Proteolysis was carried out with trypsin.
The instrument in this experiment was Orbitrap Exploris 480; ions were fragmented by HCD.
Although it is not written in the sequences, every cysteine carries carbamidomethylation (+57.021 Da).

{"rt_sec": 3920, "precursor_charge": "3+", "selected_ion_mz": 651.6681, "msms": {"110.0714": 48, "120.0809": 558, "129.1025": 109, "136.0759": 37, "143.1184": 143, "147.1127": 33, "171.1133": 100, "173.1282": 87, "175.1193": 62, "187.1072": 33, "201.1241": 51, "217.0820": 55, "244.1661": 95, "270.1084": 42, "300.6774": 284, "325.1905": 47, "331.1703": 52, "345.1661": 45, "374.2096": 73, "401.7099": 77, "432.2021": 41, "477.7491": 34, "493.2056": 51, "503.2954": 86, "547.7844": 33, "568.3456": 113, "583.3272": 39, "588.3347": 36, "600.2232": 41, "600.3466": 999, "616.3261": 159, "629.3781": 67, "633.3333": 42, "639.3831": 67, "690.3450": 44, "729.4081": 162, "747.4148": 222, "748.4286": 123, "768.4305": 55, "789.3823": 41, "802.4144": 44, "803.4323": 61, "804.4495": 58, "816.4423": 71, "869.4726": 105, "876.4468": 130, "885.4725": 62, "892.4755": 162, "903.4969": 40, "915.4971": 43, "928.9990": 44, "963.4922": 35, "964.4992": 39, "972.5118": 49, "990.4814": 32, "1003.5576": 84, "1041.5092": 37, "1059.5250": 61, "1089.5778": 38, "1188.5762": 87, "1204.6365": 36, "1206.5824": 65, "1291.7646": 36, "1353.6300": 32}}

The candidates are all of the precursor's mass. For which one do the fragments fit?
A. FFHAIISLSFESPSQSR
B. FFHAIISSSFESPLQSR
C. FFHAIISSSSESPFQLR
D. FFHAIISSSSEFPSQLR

D, which is FFHAIISSSSEFPSQLR.

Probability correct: 0.99
Ions assigned:
110.07 → immonium H
120.08 → immonium F
173.13 → internal IS-CO
175.12 → y(1)+
201.12 → internal IS
217.08 → internal SE
300.68 → y(5)++
374.21 → y(6)++
432.20 → b(3)+
503.30 → y(4)+
583.33 → y(5)-NH3+
600.35 → y(5)+
616.33 → b(5)+
729.41 → b(6)+
747.41 → y(6)+
816.44 → b(7)+
885.47 → b(8)-H2O+
963.49 → y(8)+
964.50 → y(8)+ iso1
1059.53 → b(10)-H2O+
1188.58 → b(11)-H2O+
1206.58 → b(11)+